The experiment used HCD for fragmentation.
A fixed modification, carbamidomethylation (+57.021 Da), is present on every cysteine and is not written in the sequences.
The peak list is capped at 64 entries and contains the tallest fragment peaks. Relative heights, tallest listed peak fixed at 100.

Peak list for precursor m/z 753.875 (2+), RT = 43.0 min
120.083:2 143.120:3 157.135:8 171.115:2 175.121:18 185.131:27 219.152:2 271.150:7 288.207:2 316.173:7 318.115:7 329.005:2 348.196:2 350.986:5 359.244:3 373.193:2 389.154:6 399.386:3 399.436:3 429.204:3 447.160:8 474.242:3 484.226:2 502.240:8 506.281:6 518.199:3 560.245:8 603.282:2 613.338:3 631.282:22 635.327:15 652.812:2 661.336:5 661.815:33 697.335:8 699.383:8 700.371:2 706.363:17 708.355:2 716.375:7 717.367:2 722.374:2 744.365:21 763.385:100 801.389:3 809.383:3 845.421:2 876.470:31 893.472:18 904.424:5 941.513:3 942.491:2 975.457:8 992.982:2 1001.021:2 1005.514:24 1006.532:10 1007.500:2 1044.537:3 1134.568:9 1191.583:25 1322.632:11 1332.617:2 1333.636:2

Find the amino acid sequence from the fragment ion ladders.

From precursor m/z 753.875 and charge 2+, the neutral mass comes to 1505.735 Da.

y ions read from the C-terminal end; the starting point is water plus a proton (19.018):
y1 175.121: +156.103 = R
y2 288.207: +113.086 = L/I
y3 359.244: +71.037 = A
y4 506.281: +147.037 = M(+15.99)
y5 635.327: +129.046 = E
y6 706.363: +71.036 = A
y7 763.385: +57.022 = G
y8 876.470: +113.085 = L/I
y9 1005.514: +129.044 = E
y10 1134.568: +129.054 = E
y11 1191.583: +57.015 = G
y12 1322.632: +131.049 = M
How far from the last y ion to MH+? 184.11 = a gap, perhaps A + L/I

The b ladder begins at 1.007 (a proton) and is read from the N-terminus:
b2 185.131: +184.124 = a gap, perhaps A + L/I
b3 316.173: +131.042 = M
b4 373.193: +57.020 = G
b5 502.240: +129.047 = E
b6 631.282: +129.042 = E
b7 744.365: +113.083 = L/I
b8 801.389: +57.024 = G

Combined: <gap 184.124>MGEELGAEM(ox)ALR. These steps give only the mass of each gap. I and L are not distinguished.

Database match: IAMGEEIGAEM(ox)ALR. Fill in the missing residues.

- IA: calculated 184.121, observed 184.124
The whole peptide comes to 1505.722 Da, against 1505.735 measured.

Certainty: high, 99%
Labelled peaks: 175.121 y1, 288.207 y2, 359.244 y3, 506.281 y4, 635.327 y5, 706.363 y6, 763.385 y7, 876.470 y8, 1005.514 y9, 1134.568 y10, 1191.583 y11, 1322.632 y12, 661.815 y12++, 697.335 y13++, 185.131 b2, 316.173 b3, 373.193 b4, 502.240 b5, 631.282 b6, 744.365 b7, 801.389 b8, 699.383 y7-CH4SO, 941.513 y9-CH4SO, 652.812 y12-H2O++, 484.226 b5-H2O, 157.135 a2, 474.242 a5, 716.375 a7, 143.120 internal IG-CO, 171.115 internal IG, 318.115 internal MGE, 389.154 internal AMGE, 429.204 internal GEEI, 447.160 internal MGEE